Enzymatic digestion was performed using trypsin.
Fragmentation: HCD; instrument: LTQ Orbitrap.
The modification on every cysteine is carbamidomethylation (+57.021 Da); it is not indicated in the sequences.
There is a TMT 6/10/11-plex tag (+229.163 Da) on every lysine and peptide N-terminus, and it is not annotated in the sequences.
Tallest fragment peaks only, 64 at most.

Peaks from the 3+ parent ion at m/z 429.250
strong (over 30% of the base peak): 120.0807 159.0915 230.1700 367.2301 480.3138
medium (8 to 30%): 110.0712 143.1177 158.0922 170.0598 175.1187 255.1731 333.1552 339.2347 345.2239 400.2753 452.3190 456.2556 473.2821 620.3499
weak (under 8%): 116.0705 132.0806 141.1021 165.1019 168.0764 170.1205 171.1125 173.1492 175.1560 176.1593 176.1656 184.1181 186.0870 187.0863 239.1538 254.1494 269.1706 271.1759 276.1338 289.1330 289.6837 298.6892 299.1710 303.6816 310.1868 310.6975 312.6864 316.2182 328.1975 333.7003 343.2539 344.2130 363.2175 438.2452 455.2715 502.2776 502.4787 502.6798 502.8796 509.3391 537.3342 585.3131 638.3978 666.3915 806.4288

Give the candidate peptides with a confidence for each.
HLWFQGIR
Estimated confidence: 0.99

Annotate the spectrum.
110.0712 is imm. H; 120.0807 is imm. F; 143.1177 is internal GI-CO; 158.0922 is y1-NH3; 159.0915 is imm. W; 171.1125 is internal GI; 175.1187 is y1; 184.1181 is b1^2+; 186.0870 is internal QG; 230.1700 is intact tag; 271.1759 is y2-NH3; 276.1338 is internal FQ; 299.1710 is internal QGI; 328.1975 is y3-NH3; 333.1552 is internal FQG; 333.7003 is b3^2+; 339.2347 is a1; 345.2239 is y3; 367.2301 is b1; 452.3190 is a2; 455.2715 is y4-H2O; 456.2556 is y4-NH3; 473.2821 is y4; 480.3138 is b2; 620.3499 is y5; 638.3978 is a3; 666.3915 is b3; 806.4288 is y6

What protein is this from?
Epiplakin (EPPK1, P58107, Homo sapiens), residues 2171 to 2178.